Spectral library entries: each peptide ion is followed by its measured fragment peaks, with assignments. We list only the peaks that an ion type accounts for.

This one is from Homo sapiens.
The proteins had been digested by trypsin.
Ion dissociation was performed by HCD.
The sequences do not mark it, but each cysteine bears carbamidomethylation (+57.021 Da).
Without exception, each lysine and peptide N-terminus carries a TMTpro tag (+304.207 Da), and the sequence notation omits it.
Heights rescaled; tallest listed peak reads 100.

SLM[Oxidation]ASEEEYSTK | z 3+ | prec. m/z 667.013
m/z 136.075: 100 "immonium Y"
m/z 159.076: 6 "internal-AS"
m/z 171.076: 7 "internal-ST-18"
m/z 189.087: 7 "internal-ST"
m/z 199.071: 24 "internal-SE-18"
m/z 217.082: 14 "internal-SE"
m/z 231.097: 10 "internal-EE-28"
m/z 241.081: 30 "internal-EE-18"
m/z 259.092: 34 "internal-EE"
m/z 305.215: 10 "intact tag"
m/z 328.114: 6 "internal-SEE-18"
m/z 346.124: 10 "internal-SEE"
m/z 392.250: 16 "b1"
m/z 451.322: 65 "y1"
m/z 505.333: 68 "b2"
m/z 534.359: 6 "y2-18"
m/z 552.370: 55 "y2"
m/z 588.370: 16 "b3-64"
m/z 621.391: 7 "y3-18"
m/z 639.402: 76 "y3"
m/z 652.368: 56 "b3"
m/z 659.407: 14 "b4-64"
m/z 695.411: 7 "a4"
m/z 723.405: 48 "b4"
m/z 746.440: 11 "b5-64"
m/z 792.425: 12 "b5-18"
m/z 802.464: 28 "y4"
m/z 810.437: 23 "b5"
m/z 875.480: 9 "b6-64"
m/z 931.505: 5 "y5"
m/z 939.478: 19 "b6"
m/z 1004.523: 9 "b7-64"
m/z 1068.524: 9 "b7"
m/z 1069.528: 11 "b7 iso1"
m/z 1133.566: 6 "b8-64"
m/z 1197.565: 10 "b8"
m/z 1198.565: 12 "b8 iso1"
Confidence in the match: 99%